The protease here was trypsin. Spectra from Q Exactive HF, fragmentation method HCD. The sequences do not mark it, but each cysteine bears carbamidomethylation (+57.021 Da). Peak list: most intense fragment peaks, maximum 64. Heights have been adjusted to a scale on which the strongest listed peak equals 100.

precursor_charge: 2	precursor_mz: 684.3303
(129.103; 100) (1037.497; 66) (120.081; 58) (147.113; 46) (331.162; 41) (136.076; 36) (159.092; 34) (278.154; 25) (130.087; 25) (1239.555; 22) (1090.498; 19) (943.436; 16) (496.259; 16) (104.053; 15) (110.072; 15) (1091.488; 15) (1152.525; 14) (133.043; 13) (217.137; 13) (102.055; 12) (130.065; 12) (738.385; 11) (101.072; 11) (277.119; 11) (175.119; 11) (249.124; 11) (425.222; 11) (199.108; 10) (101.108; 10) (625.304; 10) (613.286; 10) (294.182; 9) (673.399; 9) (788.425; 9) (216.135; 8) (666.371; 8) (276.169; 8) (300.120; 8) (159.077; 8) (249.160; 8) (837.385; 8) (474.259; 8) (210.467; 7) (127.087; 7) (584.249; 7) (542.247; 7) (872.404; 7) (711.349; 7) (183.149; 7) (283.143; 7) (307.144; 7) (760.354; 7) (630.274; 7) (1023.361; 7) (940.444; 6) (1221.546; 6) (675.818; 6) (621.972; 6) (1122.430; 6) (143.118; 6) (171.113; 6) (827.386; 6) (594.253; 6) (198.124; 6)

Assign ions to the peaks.
147.113 [y1+ +K] | 278.154 [y2+ +M] | 425.222 [y3+ +F] | 496.259 [y4+ +A] | 625.304 [y5+ +E] | 738.385 [y6+ +I] | 940.444 [y8+ +SD] | 1037.497 [y9+ +P] | 1152.525 [y10+ +D] | 1239.555 [y11+ +S] | 216.135 [b2+ +KS] | 331.162 [b3+ +D] | 630.274 [b6+ +PSD] | 872.404 [b8+ +IE] | 943.436 [b9+ +A] | 1090.498 [b10+ +F] | 1221.546 [b11+ +M] | 129.103 [y1-H2O+] | 130.087 [y1-NH3+] | 198.124 [b2-H2O+] | 199.108 [b2-NH3+] | 101.108 [a1+] | 675.818 [parent-NH3++] | 300.120 [SDP internal] | 542.247 [PSDIE internal] | 613.286 [PSDIEA internal] | 102.055 [E immonium] | 104.053 [M immonium] | 120.081 [F immonium]

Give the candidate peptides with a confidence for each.
KSDPSDIEAFMK
Match probability: 0.99

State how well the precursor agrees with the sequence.
Referenced to the computed m/z of 684.3292, the error is +1.6 ppm.

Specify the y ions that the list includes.
y1, y2, y3, y4, y5, y6, y8, y9, y10 and y11.

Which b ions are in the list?
b2, b3, b6, b8, b9, b10 and b11.

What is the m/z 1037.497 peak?
m/z 1037.497 represents y9+, namely the last 9 residues (PSDIEAFMK), charge 1+.